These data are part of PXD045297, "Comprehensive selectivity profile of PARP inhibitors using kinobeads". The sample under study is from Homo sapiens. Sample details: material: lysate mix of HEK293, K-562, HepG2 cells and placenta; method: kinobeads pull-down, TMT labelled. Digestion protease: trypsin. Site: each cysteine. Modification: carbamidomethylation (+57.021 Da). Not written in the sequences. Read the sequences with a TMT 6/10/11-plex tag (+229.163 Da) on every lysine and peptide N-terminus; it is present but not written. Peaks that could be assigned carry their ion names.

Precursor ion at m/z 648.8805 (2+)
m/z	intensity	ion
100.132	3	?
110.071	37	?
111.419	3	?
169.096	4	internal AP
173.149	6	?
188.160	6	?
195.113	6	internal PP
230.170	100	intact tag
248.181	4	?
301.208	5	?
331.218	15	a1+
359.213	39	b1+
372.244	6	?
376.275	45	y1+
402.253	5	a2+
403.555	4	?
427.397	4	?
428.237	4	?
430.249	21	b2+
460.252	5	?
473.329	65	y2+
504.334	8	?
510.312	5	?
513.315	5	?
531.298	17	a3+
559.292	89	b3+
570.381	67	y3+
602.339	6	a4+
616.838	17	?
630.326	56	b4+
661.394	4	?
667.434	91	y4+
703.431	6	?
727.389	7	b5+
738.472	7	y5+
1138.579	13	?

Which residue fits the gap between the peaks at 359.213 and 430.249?
That is a gap of 71.036, so it matches alanine (A) (residue mass 71.037).

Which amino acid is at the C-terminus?
K, that is, lysine.

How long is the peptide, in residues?
Number of residues: 8.

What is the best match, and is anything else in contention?
EAEAPPPK
Est. probability: 0.99

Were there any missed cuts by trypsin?
The peptide contains none.

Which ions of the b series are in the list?
b1, b2, b3, b4 and b5.

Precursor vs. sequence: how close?
Referenced to the computed m/z of 648.8818, the error is -2.0 ppm.